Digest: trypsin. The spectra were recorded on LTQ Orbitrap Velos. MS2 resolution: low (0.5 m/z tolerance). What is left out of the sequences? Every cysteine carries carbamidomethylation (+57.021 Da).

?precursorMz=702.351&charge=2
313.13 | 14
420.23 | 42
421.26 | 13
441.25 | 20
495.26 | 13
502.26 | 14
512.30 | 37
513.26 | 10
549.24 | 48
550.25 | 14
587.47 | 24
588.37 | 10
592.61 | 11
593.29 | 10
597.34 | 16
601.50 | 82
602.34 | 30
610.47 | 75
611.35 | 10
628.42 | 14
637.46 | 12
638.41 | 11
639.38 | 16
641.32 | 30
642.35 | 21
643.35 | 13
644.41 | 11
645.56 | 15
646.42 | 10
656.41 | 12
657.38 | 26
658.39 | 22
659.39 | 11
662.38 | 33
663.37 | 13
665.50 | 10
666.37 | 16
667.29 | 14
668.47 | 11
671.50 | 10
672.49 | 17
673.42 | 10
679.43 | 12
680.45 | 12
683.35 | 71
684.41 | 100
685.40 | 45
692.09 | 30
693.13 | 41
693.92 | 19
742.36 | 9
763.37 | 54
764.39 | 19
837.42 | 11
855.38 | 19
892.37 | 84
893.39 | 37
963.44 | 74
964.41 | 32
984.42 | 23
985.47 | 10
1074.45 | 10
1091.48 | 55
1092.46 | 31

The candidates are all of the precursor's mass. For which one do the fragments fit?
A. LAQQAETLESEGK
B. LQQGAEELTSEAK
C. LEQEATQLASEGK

(A)

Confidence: confident, 99%
Annotated peaks:
420.23	y4+
549.24	y5+
662.38	y6+
763.37	y7+
892.37	y8+
963.44	y9+
1091.48	y10+
610.47	y11++
313.13	b3+
441.25	b4+
512.30	b5+
641.32	b6+
742.36	b7+
855.38	b8+
984.42	b9+
1074.45	y10-NH3+
495.26	b5-NH3+
837.42	b8-H2O+
693.13	precursor-H2O++
421.26	y4+ isotope
513.26	b5+ isotope
550.25	y5+ isotope
663.37	y6+ isotope
764.39	y7+ isotope
893.39	y8+ isotope
964.41	y9+ isotope
985.47	b9+ isotope
1092.46	y10+ isotope